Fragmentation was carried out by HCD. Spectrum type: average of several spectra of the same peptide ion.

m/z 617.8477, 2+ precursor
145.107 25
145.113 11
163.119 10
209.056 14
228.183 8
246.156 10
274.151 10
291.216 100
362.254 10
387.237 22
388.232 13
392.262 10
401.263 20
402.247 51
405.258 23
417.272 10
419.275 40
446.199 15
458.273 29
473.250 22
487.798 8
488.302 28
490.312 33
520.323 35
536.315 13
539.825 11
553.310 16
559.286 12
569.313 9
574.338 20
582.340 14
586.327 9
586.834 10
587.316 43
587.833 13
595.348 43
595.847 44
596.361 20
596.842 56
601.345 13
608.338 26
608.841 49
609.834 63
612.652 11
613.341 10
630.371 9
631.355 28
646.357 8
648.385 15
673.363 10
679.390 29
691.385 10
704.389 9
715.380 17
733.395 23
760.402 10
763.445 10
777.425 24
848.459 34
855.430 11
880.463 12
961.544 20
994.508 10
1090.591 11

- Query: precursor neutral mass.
  Computed: 1233.681 Da. Method: (m/z − 1.00728) × 2.

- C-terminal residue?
  Residue: lysine (K).

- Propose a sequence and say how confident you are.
  (itraq4)-ELAEQTQK(itraq4)
Posterior probability: 99%

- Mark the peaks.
  intact tag (145.107), a1 (246.156), b1 (274.151), y1 (291.216), b2 (387.237), y2-18 (401.263), y2-17 (402.247), y2 (419.275), b3 (458.273), y3 (520.323), b4-18 (569.313), b4 (587.316), precursor-18^2 (608.841), y4-18 (630.371), y4-17 (631.355), y4 (648.385), b5 (715.380), y5-17 (760.402), y5 (777.425), y6 (848.459), y7 (961.544)